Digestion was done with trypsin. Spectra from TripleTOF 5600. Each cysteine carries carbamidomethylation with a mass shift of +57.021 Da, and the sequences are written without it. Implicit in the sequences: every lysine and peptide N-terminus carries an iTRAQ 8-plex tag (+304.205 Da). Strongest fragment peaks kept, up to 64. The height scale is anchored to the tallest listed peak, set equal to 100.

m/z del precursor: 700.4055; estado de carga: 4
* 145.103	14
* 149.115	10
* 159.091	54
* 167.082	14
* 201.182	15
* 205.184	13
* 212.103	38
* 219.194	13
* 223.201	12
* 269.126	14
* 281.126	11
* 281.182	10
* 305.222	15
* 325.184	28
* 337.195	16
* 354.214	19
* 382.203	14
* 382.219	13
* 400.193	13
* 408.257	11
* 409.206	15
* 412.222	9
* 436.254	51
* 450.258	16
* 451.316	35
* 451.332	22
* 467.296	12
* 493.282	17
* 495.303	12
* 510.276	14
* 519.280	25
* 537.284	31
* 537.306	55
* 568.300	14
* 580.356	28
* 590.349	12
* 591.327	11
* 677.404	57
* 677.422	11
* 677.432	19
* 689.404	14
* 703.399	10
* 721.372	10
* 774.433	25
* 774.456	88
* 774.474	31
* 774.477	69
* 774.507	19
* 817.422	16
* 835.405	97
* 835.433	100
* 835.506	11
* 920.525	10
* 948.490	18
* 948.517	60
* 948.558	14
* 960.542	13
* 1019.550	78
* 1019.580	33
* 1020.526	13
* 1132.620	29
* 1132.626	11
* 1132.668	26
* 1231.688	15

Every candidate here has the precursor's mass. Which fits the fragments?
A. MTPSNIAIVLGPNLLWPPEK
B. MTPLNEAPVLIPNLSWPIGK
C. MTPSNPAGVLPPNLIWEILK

A fits best.

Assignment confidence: 0.99
Fragment annotation: 159.091 = imm(W) | 269.126 = int. GPN | 325.184 = int. PNL | 408.257 = a1 | 412.222 = int. PSNI | 436.254 = b1 | 451.316 = y1 | 537.306 = b2 | 580.356 = y2 | 677.422 = y3 | 721.372 = b4 | 774.474 = y4 | 817.422 = b5-H2O | 835.433 = b5 | 948.517 = b6 | 960.542 = y5 | 1019.550 = b7 | 1132.626 = b8 | 1231.688 = b9